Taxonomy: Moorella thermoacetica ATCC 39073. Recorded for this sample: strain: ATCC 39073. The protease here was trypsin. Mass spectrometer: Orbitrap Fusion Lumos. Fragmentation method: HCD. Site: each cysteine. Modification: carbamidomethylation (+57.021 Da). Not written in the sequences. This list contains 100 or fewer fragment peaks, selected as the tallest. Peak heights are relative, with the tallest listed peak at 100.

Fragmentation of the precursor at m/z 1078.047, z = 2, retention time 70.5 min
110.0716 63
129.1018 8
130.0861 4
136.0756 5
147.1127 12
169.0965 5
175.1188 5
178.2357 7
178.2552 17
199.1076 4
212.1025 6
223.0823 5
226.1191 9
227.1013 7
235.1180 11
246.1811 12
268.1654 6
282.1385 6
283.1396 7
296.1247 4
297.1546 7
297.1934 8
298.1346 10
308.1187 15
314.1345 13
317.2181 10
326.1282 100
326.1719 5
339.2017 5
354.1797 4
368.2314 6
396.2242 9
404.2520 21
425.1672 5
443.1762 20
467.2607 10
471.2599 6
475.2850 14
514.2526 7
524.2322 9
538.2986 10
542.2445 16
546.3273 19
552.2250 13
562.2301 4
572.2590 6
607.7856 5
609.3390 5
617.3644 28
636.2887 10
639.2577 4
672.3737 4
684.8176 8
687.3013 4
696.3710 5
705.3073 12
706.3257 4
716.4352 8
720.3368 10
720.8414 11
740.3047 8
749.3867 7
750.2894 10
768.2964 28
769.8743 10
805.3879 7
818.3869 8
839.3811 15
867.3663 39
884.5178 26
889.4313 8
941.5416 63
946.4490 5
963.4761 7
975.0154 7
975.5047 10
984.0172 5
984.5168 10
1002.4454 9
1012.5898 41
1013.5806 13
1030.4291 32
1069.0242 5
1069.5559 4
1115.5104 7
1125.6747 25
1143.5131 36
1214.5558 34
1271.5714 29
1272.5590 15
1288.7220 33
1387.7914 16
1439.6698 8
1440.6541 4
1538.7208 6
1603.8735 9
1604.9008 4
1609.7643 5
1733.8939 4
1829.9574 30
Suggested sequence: MGHPESEVYLAGPAVAAASAVK, 0.99
Mods: none
Molecular formula: C95H151N25O30S
Calculated monoisotopic mass: 2154.0779 Da
Cleavages seen: 19 of 21
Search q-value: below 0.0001
Residues the ladder does not order: M1-G2, P4-E5
Peak annotations:
- 110.0716: imm(H)
- 129.1018: y1-H2O
- 130.0861: y1-NH3
- 136.0756: imm(Y)
- 147.1127: y1
- 169.0965: internal-PA
- 199.1076: internal-PE-CO
- 226.1191: internal-AGP
- 227.1013: internal-PE
- 235.1180: internal-HP
- 246.1811: y2
- 268.1654: internal-PAV
- 296.1247: internal-PES-H2O
- 297.1546: internal-AGPA
- 298.1346: a3
- 308.1187: b3-H2O
- 314.1345: internal-PES
- 317.2181: y3
- 326.1282: b3
- 339.2017: internal-LAGP
- 404.2520: y4
- 443.1762: internal-PESE
- 475.2850: y5
- 524.2322: a5
- 542.2445: internal-PESEV
- 546.3273: y6
- 552.2250: b5
- 607.7856: b11++
- 617.3644: y7
- 636.2887: b12++
- 639.2577: b6
- 684.8176: b13++
- 705.3073: internal-PESEVY
- 716.4352: y8
- 720.3368: b14++
- 720.8414: b14++ isotope
- 740.3047: a7
- 750.2894: b7-H2O
- 768.2964: b7
- 769.8743: b15++
- 805.3879: b16++
- 867.3663: b8
- 884.5178: y10
- 941.5416: y11
- 946.4490: b20-H2O++
- 975.0154: y20-H2O++
- 975.5047: y20-NH3++
- 984.0172: y20++
- 984.5168: y20++ isotope
- 1012.5898: y12
- 1030.4291: b9
- 1069.0242: precursor-H2O++
- 1125.6747: y13
- 1143.5131: b10
- 1214.5558: b11
- 1271.5714: b12
- 1288.7220: y14
- 1387.7914: y15
- 1439.6698: b14
- 1538.7208: b15
- 1603.8735: y17
- 1609.7643: b16
- 1829.9574: y19